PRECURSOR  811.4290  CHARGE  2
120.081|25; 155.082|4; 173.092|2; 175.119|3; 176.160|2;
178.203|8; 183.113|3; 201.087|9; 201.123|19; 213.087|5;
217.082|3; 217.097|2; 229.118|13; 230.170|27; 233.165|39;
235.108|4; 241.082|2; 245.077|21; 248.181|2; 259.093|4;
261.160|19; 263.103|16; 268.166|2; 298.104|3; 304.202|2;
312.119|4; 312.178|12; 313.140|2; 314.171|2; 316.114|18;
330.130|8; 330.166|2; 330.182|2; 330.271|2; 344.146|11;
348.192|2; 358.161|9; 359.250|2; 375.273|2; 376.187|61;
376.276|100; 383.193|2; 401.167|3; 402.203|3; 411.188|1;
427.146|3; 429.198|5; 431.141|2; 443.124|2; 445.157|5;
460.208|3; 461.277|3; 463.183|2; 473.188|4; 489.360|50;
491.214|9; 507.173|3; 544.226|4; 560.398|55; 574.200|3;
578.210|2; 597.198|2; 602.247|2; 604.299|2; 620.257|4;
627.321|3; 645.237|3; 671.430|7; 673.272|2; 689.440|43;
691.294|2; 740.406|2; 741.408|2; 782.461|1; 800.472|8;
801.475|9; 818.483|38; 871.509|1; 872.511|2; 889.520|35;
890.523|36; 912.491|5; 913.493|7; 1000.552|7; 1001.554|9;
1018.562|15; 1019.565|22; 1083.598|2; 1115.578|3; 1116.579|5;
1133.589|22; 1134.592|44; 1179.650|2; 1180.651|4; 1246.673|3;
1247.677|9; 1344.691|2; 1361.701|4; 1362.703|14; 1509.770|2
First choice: IFDIDEAEEAIK[TMT6plex] - 99%
Theoretical neutral mass: 1620.8450 Da; Share of listed intensity explained: 76%; Bonds covered: 10 of 11; From protein: Eukaryotic translation initiation factor 2 subunit 2 (Eif2s2, Q99L45); Organism: Mus musculus; Neutral mass: 1620.843 Da
Annotated peaks: y1 (376.28); b3 (376.19); y3 (560.40); y2 (489.36); y4 (689.44); a2 (233.17); y5 (818.48); y6 isotope (890.52); y6 (889.52); cleaved tag (230.17); F immonium (120.08); y8 (1133.59); internal-DE (245.08); internal-DI-CO (201.12); b2 (261.16); internal-DEA (316.11); internal-FD (263.10); y7 (1018.56); internal-DI (229.12); internal-DID (344.15); internal-FDID (491.21); internal-EA (201.09); internal-IDE (358.16); internal-EAE (330.13); y5-H2O (800.47); y4-H2O (671.43); y7-H2O (1000.55); internal-DEAE (445.16); internal-IDEA (429.20); internal-FD-CO (235.11); internal-DIDE (473.19); internal-EAE-H2O (312.12); internal-EE (259.09); y10 (1361.70); internal-DE-CO (217.08); y9 (1246.67); internal-AEEA (401.17); internal-DEA-H2O (298.10); y8-H2O (1115.58); b5 (604.30); internal-EE-H2O (241.08); a3 (348.19); y1-NH3 (359.25); internal-EAI (314.17); internal-EA-CO (173.09); y6-H2O (871.51)

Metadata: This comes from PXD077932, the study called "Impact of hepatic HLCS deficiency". Biological source: Mus musculus. Experimental condition: run type: fraction series; material: liver; genotype: Hlcs floxed; time: 24 h fasted; tmt mix: eGFP-injected control and iCre-injected Hlcs liver knockout; fraction: 23. Digested with trypsin. Run on Orbitrap Fusion Lumos, fragmented with HCD.